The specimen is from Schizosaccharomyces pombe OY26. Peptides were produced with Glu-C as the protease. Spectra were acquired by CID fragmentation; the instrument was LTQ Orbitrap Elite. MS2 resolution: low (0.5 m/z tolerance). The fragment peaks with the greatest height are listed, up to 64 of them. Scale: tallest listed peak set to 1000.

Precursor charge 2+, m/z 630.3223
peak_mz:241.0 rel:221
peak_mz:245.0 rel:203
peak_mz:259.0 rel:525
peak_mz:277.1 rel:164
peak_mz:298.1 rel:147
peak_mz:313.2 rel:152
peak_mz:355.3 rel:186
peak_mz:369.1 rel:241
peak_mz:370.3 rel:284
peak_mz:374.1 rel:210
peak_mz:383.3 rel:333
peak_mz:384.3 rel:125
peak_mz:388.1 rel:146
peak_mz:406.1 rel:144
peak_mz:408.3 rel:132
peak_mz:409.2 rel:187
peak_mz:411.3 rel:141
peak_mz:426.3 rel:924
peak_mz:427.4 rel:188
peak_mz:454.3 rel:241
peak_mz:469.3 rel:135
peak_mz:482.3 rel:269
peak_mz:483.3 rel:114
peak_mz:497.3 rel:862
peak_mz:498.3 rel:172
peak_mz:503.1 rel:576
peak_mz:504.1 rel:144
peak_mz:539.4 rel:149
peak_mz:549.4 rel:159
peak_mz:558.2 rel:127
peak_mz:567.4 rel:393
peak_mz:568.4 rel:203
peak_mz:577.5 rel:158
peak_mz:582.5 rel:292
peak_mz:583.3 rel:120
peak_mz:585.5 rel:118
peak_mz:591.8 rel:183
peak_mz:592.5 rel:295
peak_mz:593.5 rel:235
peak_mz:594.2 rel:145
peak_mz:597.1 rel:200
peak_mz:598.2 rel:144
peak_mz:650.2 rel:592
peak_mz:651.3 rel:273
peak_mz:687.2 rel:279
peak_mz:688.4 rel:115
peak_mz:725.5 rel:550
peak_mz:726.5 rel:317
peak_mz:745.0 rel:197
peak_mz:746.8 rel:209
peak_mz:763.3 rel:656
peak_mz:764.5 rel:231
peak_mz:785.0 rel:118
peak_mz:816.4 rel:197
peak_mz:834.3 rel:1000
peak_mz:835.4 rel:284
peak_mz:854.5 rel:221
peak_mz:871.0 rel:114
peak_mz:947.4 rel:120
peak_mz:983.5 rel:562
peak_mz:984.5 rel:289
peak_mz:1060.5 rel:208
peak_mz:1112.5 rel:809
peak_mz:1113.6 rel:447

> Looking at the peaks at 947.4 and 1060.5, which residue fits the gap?
The spacing of 113.1 matches leucine or isoleucine (L/I), whose residue mass is 113.1.

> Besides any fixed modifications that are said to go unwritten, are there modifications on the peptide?
The answer is no.

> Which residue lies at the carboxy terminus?
The residue is glutamate (E).

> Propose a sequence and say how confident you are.
AKLLALDEEEE (99%)

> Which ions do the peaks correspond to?
277.1 is y2, 313.2 is b3, 388.1 is y3-H2O, 406.1 is y3, 408.3 is b4-H2O, 409.2 is b4-NH3, 426.3 is b4, 427.4 is b4 isotope, 469.3 is a5, 497.3 is b5, 498.3 is b5 isotope, 582.5 is a6, 650.2 is y5, 651.3 is y5 isotope, 725.5 is b7, 726.5 is b7 isotope, 763.3 is y6, 764.5 is y6 isotope, 834.3 is y7, 835.4 is y7 isotope, 854.5 is b8, 947.4 is y8, 983.5 is b9, 984.5 is b9 isotope, 1060.5 is y9, 1112.5 is b10, 1113.6 is b10 isotope